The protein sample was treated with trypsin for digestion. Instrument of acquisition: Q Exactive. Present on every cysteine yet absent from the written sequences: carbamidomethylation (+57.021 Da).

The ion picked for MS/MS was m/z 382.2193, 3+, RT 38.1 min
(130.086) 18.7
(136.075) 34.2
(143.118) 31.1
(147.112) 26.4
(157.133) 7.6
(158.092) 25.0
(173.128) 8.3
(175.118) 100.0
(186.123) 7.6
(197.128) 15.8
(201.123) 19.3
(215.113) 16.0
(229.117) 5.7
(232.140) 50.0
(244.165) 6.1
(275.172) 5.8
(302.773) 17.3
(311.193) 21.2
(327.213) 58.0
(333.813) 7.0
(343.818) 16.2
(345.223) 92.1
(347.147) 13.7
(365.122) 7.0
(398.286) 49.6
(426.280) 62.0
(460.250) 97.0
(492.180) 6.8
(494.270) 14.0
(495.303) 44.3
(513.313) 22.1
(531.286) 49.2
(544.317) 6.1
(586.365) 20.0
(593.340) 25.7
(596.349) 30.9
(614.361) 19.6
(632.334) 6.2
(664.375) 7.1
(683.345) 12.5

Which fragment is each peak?
- 175.118: y1
- 232.140: y2
- 345.223: y3
- 460.250: y4
- 531.286: y5
- 632.334: y6
- 327.213: b3
- 426.280: b4
- 513.313: b5
- 614.361: b6
- 158.092: y1-NH3
- 215.113: y2-NH3
- 495.303: b5-H2O
- 596.349: b6-H2O
- 398.286: a4
- 586.365: a6
- 201.123: int(DL-CO)
- 229.117: int(DL)

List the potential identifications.
#1 RLGVSTADLGR [high]

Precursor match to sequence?
Error 0.0 ppm vs. calculated m/z 382.2193.

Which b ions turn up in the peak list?
b3, b4, b5 and b6.